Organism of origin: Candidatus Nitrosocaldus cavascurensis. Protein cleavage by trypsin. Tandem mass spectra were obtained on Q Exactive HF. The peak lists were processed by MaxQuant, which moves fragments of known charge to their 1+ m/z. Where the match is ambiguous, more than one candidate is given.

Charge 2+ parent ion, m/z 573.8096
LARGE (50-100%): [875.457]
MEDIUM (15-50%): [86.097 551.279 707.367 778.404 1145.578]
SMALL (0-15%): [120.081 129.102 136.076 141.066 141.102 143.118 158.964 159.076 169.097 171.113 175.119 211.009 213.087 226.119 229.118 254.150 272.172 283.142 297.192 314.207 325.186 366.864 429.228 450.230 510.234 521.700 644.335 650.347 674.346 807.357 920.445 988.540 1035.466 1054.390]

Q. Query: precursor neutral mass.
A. Take the m/z, subtract 1.00728, multiply what remains by 2, and you get 1145.605 Da.

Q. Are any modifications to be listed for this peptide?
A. No.

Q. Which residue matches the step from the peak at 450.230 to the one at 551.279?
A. Gap 101.049: threonine (T), residue mass 101.048.

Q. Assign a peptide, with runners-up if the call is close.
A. GTLPAGVTSTSR
Confidence in the match: secure
Runners-up: none found

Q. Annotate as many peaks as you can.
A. 86.10 is imm(L/I) | 141.07 is b2-H2O | 141.10 is internal-PA-CO | 159.08 is b2 | 169.10 is internal-PA | 175.12 is y1 | 226.12 is internal-PAG | 254.15 is b3-H2O | 325.19 is internal-PAGV | 429.23 is y9-H2O++ | 450.23 is y4 | 551.28 is y5 | 650.35 is y6 | 707.37 is y7 | 778.40 is y8 | 875.46 is y9 | 988.54 is y10

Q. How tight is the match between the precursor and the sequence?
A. Expected m/z 573.8093; deviation +0.5 ppm.